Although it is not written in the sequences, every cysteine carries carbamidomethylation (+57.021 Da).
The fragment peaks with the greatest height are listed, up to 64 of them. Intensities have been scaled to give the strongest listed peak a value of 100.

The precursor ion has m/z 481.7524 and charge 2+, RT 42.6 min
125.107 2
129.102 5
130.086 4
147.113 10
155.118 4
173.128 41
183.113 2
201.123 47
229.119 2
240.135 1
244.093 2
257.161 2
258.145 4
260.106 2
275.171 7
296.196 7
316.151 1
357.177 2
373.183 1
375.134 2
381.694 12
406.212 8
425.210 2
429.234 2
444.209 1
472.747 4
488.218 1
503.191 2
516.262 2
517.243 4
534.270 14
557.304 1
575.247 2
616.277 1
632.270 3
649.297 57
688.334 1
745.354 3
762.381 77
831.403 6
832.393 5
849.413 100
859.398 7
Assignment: LSIDQMQK
Probability correct: 99%
Not ruled out: none
Precursor error: -0.0 ppm; Bonds covered: 7 of 7; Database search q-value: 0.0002; Precursor neutral mass: 961.490 Da
Annotation:
129.102	y1-H2O
130.086	y1-NH3
147.113	y1
173.128	a2
183.113	b2-H2O
201.123	b2
229.119	internal-ID
244.093	internal-DQ
257.161	y2-H2O
258.145	y2-NH3
260.106	internal-QM
275.171	y2
296.196	b3-H2O
316.151	y5-H2O²⁺
357.177	internal-IDQ
373.183	y6-NH3²⁺
375.134	internal-DQM
381.694	y6²⁺
406.212	y3
425.210	y7²⁺
429.234	b4
444.209	internal-SIDQ
472.747	p-H2O²⁺
488.218	internal-IDQM
503.191	internal-DQMQ
516.262	y4-H2O
517.243	y4-NH3
534.270	y4
632.270	y5-NH3
649.297	y5
688.334	b6
745.354	y6-NH3
762.381	y6
831.403	y7-H2O
832.393	y7-NH3
849.413	y7

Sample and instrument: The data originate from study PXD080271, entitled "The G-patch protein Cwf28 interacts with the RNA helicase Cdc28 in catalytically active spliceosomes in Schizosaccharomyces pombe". Source organism: Schizosaccharomyces pombe. Conditions of this sample: strain: h- cwf28-TAP::KanMX4; genotype: Cwf28 C-terminally TAP-tagged; material: tandem affinity purification eluate from cells; treatment: bait: Cwf28-TAP; medium: YE + 5S, 32 °C; extract: tandem affinity purification, tryptic digest. The digestion used trypsin. Instrument and fragmentation method: LTQ Orbitrap Elite, HCD.